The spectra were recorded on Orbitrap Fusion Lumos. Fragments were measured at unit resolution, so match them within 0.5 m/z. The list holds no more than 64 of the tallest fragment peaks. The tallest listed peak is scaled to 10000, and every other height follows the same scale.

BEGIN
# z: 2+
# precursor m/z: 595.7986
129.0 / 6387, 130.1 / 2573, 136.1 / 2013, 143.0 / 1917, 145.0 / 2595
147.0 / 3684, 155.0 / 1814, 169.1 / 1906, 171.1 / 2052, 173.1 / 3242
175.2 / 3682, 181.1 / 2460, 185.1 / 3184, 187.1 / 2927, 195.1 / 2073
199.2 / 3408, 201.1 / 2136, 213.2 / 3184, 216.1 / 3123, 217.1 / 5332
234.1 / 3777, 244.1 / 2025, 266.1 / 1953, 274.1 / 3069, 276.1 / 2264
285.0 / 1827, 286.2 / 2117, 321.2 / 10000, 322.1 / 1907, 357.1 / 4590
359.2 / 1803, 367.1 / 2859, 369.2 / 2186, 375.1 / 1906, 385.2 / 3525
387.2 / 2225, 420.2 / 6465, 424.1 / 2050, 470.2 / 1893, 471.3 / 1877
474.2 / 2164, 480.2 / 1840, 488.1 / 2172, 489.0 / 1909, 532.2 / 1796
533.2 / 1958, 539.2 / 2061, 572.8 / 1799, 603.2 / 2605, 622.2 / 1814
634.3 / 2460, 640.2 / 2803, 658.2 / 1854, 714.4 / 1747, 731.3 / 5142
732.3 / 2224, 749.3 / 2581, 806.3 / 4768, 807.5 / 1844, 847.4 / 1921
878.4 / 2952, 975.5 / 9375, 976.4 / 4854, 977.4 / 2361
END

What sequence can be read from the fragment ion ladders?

The neutral mass is 1189.583 Da for the 2+ precursor at m/z 595.7986.

y ladder, starting at 19.018 for water plus a proton, read from the C-terminus:
y1 147.0: +128.0 = K/Q
y2 234.1: +87.1 = S
y3 321.2: +87.1 = S
y4 420.2: +99.0 = V
y5 533.2: +113.0 = L/I
y6 634.3: +101.1 = T
y7 749.3: +115.0 = D
y8 806.3: +57.0 = G
Last y ion to whole peptide (MH+): 384.3 = a gap, not read here

b series read N-terminus first; origin at a proton (1.007):
b2 213.2: +212.2 = maybe D + P, or L/I + V; order not shown
b4 385.2: +172.0 = maybe A + T, or D + G; order not shown
b 658.2: +273.0 = maybe S + W; order not shown

These singly charged ions give only part of the sequence: {212.2}{172.0}GDTLVSS(K/Q). Read L as L or I.

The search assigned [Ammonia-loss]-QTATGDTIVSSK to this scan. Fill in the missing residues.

212.2 = [Ammonia-loss]-QT (calculated 212.080)
172.0 = AT (calculated 172.085)
Its calculated mass is 1189.583 Da, and the precursor gives 1189.583.

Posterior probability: 99%
Assignments: y3 = 321.2; y4 = 420.2; y1-H2O = 129.0; y2-NH3 = 217.1; y8 = 806.3; a4 = 357.1; y2 = 234.1; y1 = 147.0; b4 = 385.2; a2 = 185.1; b2 = 213.2; b4-H2O = 367.1; b7-H2O = 640.2; y7 = 749.3; y6 = 634.3; b2-H2O = 195.1; b6-H2O = 539.2; b5-H2O = 424.1; y5 = 533.2; b3-H2O = 266.1; y7^2 = 375.1; b7 = 658.2; y8 M+1 = 807.5